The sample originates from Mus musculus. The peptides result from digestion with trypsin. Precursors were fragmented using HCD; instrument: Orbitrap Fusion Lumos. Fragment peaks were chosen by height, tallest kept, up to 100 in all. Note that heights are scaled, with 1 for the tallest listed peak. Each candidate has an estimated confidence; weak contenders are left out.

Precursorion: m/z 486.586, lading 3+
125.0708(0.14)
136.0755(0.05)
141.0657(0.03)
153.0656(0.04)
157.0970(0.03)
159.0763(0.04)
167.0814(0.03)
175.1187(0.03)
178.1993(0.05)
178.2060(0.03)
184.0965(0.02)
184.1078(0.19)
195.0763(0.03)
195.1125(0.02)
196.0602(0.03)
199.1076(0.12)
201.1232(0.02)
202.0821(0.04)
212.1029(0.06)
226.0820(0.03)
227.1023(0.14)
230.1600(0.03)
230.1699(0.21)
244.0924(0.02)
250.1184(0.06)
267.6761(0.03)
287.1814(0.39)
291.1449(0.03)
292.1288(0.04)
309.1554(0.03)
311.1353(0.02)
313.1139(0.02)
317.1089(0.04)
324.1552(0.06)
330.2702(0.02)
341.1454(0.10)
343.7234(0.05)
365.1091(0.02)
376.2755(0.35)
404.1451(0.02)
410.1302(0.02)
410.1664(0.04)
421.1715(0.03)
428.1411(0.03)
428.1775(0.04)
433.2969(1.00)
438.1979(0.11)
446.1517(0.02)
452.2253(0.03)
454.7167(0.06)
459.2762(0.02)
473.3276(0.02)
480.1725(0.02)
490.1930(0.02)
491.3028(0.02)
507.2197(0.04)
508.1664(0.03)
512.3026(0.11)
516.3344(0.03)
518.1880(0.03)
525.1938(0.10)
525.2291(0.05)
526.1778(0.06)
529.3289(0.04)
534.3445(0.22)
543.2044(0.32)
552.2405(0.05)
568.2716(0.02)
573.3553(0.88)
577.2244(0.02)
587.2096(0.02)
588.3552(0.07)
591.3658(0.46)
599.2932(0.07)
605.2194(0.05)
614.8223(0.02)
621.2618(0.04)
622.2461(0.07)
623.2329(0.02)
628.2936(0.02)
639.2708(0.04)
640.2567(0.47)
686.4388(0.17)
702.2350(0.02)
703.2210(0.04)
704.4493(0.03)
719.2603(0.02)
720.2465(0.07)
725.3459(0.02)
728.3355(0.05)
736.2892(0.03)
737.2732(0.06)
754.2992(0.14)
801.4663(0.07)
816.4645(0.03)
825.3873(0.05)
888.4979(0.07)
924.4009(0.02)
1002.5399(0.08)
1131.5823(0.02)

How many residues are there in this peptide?
12 amino acid residues.

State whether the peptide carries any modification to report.
Yes, report a TMT 6/10/11-plex tag on K12.

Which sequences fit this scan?
NPPENSDIGTGK[TMT6plex]
ID confidence: 0.99

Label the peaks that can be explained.
376.2755 = y1; 433.2969 = y2; 534.3445 = y3; 267.6761 = y3 2+; 591.3658 = y4; 704.4493 = y5; 212.1029 = b2; 309.1554 = b3; 438.1979 = b4; 552.2405 = b5; 639.2708 = b6; 754.2992 = b7; 924.4009 = b9; 516.3344 = y3-H2O; 573.3553 = y4-H2O; 287.1814 = y4-H2O 2+; 686.4388 = y5-H2O; 343.7234 = y5-H2O 2+; 801.4663 = y6-H2O; 888.4979 = y7-H2O; 1002.5399 = y8-H2O; 1131.5823 = y9-H2O; 614.8223 = y10-H2O 2+; 195.0763 = b2-NH3; 291.1449 = b3-H2O; 292.1288 = b3-NH3; 421.1715 = b4-NH3; 621.2618 = b6-H2O; 622.2461 = b6-NH3; 736.2892 = b7-H2O; 737.2732 = b7-NH3; 184.1078 = a2; 141.0657 = int(GT-H2O); 159.0763 = int(GT); 195.1125 = int(PP); 199.1076 = int(PE-CO); 202.0821 = int(NS); 226.0820 = int(EN-H2O); 227.1023 = int(PE); 244.0924 = int(EN); 317.1089 = int(NSD); 324.1552 = int(PPE); 341.1454 = int(PEN); 428.1775 = int(PENS); 446.1517 = int(ENSD); 525.2291 = int(PPENS); 543.2044 = int(PENSD); 640.2567 = int(PPENSD); 230.1699 = tag ion

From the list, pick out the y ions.
y1, y2, y3, y4 and y5.